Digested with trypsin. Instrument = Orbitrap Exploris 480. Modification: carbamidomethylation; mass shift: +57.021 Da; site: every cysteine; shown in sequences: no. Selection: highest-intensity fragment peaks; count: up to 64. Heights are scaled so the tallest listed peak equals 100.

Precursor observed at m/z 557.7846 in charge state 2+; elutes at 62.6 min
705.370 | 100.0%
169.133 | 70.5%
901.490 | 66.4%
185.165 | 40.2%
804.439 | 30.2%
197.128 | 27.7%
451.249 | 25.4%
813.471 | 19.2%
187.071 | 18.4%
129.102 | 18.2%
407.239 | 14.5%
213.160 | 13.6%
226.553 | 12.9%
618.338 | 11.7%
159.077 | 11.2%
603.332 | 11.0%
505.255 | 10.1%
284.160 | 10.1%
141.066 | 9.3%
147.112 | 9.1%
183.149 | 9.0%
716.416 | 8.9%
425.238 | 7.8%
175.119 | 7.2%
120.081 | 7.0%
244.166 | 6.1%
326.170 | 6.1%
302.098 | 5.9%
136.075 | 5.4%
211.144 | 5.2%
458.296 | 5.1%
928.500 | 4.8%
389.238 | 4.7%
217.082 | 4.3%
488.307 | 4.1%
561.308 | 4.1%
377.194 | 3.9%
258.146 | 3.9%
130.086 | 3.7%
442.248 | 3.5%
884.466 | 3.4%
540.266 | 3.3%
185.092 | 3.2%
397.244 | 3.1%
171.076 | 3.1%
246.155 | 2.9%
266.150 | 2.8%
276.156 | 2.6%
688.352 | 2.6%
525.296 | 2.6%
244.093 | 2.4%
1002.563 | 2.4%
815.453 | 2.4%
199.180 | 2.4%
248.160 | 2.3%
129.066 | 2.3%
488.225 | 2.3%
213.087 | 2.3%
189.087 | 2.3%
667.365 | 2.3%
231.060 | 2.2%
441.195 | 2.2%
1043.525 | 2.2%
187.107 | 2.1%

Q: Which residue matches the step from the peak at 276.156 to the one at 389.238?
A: Gap of 113.082 observed, consistent with residue mass 113.084 for leucine or isoleucine (L/I).

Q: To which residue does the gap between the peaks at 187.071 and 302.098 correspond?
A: Spacing 115.027 -> aspartate (D), residue mass 115.027.

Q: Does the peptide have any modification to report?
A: Negative.

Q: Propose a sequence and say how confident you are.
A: ADDPIDVLEK (99%)

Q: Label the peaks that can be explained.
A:
m/z 129.102: y1-H2O
m/z 130.086: y1-NH3
m/z 147.112: y1
m/z 159.077: a2
m/z 187.071: b2
m/z 258.146: y2-H2O
m/z 276.156: y2
m/z 302.098: b3
m/z 389.238: y3
m/z 407.239: y7++
m/z 488.307: y4
m/z 603.332: y5
m/z 716.416: y6
m/z 813.471: y7
m/z 928.500: y8
m/z 1043.525: y9

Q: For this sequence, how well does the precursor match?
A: We calculate m/z 557.7850, so the error is -0.6 ppm.

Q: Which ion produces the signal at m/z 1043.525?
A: That peak, m/z 1043.525, is y9: the last 9 residues (DDPIDVLEK), charge 1+.

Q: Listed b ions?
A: b2 and b3.

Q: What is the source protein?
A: Nicotinate-nucleotide--dimethylbenzimidazole phosphoribosyltransferase (cobT, H9UE14), residues 222 to 231.